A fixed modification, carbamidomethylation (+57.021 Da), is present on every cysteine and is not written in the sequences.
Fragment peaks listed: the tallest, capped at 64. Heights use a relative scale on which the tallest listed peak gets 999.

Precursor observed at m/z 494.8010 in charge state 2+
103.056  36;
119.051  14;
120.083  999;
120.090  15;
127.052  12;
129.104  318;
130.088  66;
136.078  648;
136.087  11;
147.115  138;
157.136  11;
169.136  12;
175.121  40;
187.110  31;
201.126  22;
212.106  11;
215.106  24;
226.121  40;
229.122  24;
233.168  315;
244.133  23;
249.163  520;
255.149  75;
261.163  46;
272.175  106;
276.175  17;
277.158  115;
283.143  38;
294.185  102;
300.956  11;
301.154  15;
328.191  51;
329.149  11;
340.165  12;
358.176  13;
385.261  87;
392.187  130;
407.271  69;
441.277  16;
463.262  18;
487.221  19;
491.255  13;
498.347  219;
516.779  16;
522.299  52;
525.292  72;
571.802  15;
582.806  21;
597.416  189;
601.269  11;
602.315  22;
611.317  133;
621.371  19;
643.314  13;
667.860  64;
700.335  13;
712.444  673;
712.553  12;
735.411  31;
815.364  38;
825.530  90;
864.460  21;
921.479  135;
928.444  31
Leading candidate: YLDVLIPR [near certain, 99%]
Calculated mass: 987.5753 Da
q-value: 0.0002
Residues whose order the peaks leave open: none
Peak labels:
imm Y	136.078
y1+	175.121
int(DV-CO)	187.110
int(LD-CO)	201.126
int(DV)	215.106
int(LD)	229.122
a2+	249.163
y2-NH3+	255.149
y2+	272.175
b2+	277.158
int(LDV)	328.191
y3+	385.261
b3+	392.187
int(LDVL)	441.277
a4+	463.262
b4+	491.255
y4+	498.347
y5+	597.416
y6+	712.444
y7+	825.530

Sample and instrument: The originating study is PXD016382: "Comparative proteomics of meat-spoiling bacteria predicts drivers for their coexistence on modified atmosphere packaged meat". The sample: material: bacterial cells; medium: meat simulation medium; time: exponential growth phase. The digesting enzyme was trypsin. Spectra from Q Exactive HF-X, fragmentation method HCD.